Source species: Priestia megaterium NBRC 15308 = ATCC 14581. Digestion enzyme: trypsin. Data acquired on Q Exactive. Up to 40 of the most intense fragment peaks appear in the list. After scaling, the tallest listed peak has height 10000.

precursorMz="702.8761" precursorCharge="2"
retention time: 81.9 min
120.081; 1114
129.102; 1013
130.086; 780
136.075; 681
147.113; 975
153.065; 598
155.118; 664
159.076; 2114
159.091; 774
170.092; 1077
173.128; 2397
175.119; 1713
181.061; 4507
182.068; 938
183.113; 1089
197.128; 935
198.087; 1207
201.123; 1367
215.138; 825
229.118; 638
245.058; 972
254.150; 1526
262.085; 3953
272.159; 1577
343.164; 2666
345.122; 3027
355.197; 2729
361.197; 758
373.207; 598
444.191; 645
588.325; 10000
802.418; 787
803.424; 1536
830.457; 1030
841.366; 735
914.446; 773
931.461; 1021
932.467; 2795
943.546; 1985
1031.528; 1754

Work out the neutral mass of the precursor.
It comes to 1403.738 Da, via (m/z − 1.00728) × 2.

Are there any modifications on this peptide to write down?
Yes, specifically oxidation on M2.

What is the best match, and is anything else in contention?
NM(+15.99)TVLELNDLVK
ID confidence: confident, 99%
Could also be: none in contention

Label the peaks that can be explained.
  129.10 y1-H2O
  130.09 y1-NH3
  147.11 y1
  198.09 b2-CH4SO
  245.06 b2-NH3
  262.09 b2
  343.16 int LND
  345.12 b3-H2O
  444.19 b4-H2O
  588.33 y5
  830.46 y7
  931.46 b8
  943.55 y8